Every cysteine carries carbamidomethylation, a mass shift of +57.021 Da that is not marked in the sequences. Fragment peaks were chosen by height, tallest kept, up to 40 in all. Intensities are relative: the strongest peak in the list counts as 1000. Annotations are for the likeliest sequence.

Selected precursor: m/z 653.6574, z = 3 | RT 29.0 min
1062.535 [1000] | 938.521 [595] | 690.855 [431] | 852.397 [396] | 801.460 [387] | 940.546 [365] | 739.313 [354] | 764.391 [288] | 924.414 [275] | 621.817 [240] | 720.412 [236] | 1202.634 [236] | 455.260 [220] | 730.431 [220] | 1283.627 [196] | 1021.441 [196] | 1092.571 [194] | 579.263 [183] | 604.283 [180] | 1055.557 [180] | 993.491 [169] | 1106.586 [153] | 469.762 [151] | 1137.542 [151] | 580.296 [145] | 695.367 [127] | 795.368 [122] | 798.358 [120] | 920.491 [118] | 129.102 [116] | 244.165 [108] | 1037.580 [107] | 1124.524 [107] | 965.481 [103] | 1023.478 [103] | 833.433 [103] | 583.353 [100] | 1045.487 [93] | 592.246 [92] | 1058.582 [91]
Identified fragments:
mz,ion
244.165,y2 +PK
455.260,y4 +PN
583.353,y5 +K
801.460,y7 +AF
938.521,y8 +H
469.762,y8^2
1037.580,y9 +V
690.855,y12^2 +PDM
764.391,y13^2 +F
579.263,b5
1021.441,b9
129.102,y1-H2O
Peptide call: DGMKFPDMVHAFKPNPK
Posterior probability: 99%
PTMs: none
Chemical formula: C89H135N23O23S2
Calculated mass: 1957.9543 Da
Precursor mass error: -2.0 ppm
Intensity explained: 33%
Bond coverage: 8 of 16
Protein match: catalase (PPAR00522_LOCUS17514, A0A7S0VC05)
Observed mass: 1957.950 Da
Residues the ladder does not order: D1-K4, P6-M8, A11-F12, P14-N15, P16-K17

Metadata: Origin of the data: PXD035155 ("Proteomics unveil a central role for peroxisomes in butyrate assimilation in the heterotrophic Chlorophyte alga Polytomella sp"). Organism: Polytomella sp. SAG 198.80. Cleaved with trypsin. What were the spectra measured on? Q Exactive HF.